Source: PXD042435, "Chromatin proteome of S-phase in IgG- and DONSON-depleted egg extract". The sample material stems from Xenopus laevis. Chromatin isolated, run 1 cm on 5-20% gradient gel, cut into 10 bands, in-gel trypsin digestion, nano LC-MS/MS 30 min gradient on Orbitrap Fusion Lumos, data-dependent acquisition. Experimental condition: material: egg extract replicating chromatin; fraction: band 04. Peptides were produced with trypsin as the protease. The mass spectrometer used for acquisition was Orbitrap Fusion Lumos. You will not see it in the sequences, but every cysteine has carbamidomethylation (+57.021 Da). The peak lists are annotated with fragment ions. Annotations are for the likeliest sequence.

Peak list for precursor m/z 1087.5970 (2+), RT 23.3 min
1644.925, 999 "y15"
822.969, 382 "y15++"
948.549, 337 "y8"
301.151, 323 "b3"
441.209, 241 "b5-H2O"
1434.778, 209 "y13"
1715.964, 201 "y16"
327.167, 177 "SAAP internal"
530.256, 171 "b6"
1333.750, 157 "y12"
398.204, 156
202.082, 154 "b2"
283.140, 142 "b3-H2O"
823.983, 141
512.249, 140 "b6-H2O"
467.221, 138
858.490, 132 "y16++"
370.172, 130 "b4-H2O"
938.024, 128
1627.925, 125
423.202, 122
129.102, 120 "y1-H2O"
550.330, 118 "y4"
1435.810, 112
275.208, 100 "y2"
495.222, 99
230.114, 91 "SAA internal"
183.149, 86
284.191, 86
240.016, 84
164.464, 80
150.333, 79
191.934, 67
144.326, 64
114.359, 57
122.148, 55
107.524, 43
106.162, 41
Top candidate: NSVSAAPLTSGQIGLLDQFKK
Assignment confidence: high, 90%
Alternative assignments: nothing close
Molecular formula: C96H160N26O31
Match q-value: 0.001
Species: Xenopus laevis